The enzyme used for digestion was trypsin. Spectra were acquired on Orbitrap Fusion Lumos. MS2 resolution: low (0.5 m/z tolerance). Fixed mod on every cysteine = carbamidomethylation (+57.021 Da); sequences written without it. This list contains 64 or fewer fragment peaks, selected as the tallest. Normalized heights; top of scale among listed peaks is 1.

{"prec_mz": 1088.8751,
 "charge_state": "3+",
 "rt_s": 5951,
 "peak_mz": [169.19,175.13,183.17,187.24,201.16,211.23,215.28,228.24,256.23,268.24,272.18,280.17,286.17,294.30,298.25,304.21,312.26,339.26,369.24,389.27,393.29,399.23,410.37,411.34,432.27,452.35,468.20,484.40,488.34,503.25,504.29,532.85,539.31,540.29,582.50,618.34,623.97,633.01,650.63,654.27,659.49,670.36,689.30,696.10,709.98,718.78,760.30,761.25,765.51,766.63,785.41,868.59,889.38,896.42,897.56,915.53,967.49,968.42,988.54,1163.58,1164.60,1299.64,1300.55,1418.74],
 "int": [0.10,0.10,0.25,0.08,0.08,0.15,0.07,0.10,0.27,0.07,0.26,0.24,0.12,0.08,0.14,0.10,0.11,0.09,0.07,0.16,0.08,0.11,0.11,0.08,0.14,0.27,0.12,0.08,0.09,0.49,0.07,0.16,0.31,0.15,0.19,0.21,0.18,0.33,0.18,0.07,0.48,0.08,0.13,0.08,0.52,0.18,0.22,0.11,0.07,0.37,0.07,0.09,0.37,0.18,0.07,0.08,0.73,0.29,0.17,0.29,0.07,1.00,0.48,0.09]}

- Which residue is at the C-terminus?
  Arginine, written R.

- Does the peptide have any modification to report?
  No.

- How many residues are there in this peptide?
  31 residues in total.

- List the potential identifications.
  APLQEPEMAPVTATISDTLPITVEAADACPR, very strong

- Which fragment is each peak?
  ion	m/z
b2	169.19
y1	175.13
y2	272.18
b4-NH3	393.29
b4	410.37
y3	432.27
b9++	484.40
y4	503.25
y4 M+1	504.29
b10++	532.85
b5	539.31
b5 M+1	540.29
b11++	582.50
y5 or b6-H2O	618.34
b12++	633.01
y12++	650.63
y6	689.30
y7	760.30
y7 M+1	761.25
b7	765.51
b15-H2O++	766.63
y8	889.38
b8	896.42
b8 M+1	897.56
b9	967.49
b9 M+1	968.42
y9	988.54
b11	1163.58
b11 M+1	1164.60
y12	1299.64
y12 M+1	1300.55
b14-H2O	1418.74

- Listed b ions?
  b2, b4, b5, b7, b8, b9, b10, b11 and b12.